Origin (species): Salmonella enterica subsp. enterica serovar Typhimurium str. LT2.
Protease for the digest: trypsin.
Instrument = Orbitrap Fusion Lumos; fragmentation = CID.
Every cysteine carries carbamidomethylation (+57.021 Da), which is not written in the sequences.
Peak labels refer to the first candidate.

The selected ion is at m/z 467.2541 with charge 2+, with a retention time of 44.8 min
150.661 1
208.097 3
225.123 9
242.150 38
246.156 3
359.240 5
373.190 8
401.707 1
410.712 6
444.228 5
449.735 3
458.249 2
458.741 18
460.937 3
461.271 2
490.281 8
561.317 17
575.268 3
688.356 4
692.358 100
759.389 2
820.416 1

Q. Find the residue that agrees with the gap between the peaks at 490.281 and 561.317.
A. Delta = 71.036; match: alanine (A) (residue mass 71.037).

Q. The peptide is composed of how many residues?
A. It contains 8 residues.

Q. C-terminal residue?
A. Arginine (R)

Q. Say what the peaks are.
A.
246.16 y2 +AR
359.24 y3 +I
490.28 y4 +M
561.32 y5 +A
692.36 y6 +M
820.42 y7 +Q
410.71 y7(2+)
242.15 b2 +LQ
373.19 b3 +M
444.23 b4 +A
575.27 b5 +M
688.36 b6 +I
759.39 b7 +A
225.12 b2-NH3
458.25 parent-H2O(2+)
458.74 parent-NH3(2+)

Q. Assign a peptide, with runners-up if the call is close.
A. LQMAMIAR [99%]

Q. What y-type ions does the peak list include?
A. y2, y3, y4, y5, y6 and y7.

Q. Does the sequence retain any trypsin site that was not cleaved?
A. No missed cleavages.

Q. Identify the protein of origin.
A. Propanediol dehydratase-reactivating factor large subunit (pduG, O31043, Salmonella typhimurium), residues 368 to 375 (not unique: other genes encoding it, 19).